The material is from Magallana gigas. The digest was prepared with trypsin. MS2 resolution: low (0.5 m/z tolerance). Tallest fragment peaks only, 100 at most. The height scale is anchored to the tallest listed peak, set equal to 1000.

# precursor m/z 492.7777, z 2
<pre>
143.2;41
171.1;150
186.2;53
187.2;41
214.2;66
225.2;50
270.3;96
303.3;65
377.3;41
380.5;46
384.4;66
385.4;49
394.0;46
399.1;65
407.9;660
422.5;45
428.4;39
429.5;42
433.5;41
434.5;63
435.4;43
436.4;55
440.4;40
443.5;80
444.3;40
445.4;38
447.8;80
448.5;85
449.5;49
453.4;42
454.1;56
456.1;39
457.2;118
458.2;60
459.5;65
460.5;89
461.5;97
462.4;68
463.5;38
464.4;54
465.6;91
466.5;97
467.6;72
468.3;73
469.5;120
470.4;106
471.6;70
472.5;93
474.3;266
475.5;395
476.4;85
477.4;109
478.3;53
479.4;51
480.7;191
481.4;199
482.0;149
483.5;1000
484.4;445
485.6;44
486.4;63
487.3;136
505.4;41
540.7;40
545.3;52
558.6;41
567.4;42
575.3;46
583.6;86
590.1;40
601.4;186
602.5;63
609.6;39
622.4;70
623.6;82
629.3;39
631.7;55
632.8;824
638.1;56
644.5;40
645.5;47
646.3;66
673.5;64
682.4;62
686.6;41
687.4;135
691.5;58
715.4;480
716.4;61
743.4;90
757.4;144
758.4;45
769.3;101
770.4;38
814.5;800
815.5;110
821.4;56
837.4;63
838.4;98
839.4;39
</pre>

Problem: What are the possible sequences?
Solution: AVVNNPSGVK
Conf.: confident, 99%
Also possible: nothing close

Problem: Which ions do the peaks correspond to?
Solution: 143.2 a2, 171.1 b2, 270.3 b3, 303.3 y3, 407.9 y8²⁺, 448.5 y9-H2O²⁺, 457.2 y9²⁺, 481.4 b5-NH3, 483.5 prec-H2O²⁺, 487.3 y5, 601.4 y6, 602.5 y6 13C, 682.4 b7, 715.4 y7, 716.4 y7 13C, 814.5 y8, 815.5 y8 13C, 821.4 b9-NH3, 838.4 b9, 839.4 b9 13C

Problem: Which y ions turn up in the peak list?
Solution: y3, y5, y6, y7, y8 and y9.

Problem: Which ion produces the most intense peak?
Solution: The peak at m/z 483.5 is the ion prec-H2O²⁺, which here means the whole peptide after loss of water.

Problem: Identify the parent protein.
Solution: Filamin-C (CGI_10003521, K1PW06), residues 1656 to 1665; the same sequence is also encoded elsewhere (other genes: 1).